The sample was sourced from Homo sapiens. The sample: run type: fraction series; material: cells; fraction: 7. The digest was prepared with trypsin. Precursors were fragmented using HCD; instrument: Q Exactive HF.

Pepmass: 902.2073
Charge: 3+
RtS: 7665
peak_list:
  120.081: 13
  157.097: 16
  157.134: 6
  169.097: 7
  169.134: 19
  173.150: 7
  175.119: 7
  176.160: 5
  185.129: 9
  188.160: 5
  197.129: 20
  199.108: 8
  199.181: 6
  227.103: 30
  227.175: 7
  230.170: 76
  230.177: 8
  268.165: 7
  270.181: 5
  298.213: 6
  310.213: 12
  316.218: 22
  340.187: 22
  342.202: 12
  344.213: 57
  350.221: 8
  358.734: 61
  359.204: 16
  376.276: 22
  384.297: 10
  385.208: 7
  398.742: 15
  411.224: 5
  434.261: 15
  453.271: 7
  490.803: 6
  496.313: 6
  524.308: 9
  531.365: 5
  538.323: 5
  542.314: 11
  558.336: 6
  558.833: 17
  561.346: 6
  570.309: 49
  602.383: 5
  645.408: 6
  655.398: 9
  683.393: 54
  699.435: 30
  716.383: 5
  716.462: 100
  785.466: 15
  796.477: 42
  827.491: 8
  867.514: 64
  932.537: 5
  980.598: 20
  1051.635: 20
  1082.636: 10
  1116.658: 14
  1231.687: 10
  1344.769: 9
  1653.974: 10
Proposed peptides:
#1 [+229.1629]-NPEILAIAPVLLDALTDPSRK[+229.1629] (99%)
Backbone bonds with an ion: 13 of 20 | Species: Homo sapiens | Precursor neutral mass: 2703.600 Da | Order not shown by the fragments: P2-E3, P9-L11, A14-L15, T16-D17, P18-R20
Ion assignments: 716.462 = y4; 230.170 = intact tag; 867.514 = b6; 358.734 = y4(2+); 344.213 = b1; 683.393 = b4; 570.309 = b3; 796.477 = b5; 699.435 = y4-17; 227.103 = internal-PE; 376.276 = y1; 316.218 = a1; 340.187 = internal-PEI; 197.129 = internal-PV; 980.598 = b7; 1051.635 = b8; 169.134 = internal-PV-28; 558.833 = y8(2+); 1116.658 = y8; 310.213 = internal-PVL; 342.202 = internal-LLD; 542.314 = a3; 1653.974 = y13; 1231.687 = y9; 655.398 = a4; 524.308 = internal-PEILA; 185.129 = internal-LA; 1344.769 = y10; 199.108 = internal-PE-28; 827.491 = y13(2+); 350.221 = y4-17(2+); 169.097 = internal-AP; 268.165 = internal-APV; 453.271 = internal-PEIL; 227.175 = internal-IL; 298.213 = internal-ILA; 199.181 = internal-IL-28; 157.134 = internal-LA-28; 538.323 = internal-PVLLD; 932.537 = y6; 602.383 = y3-17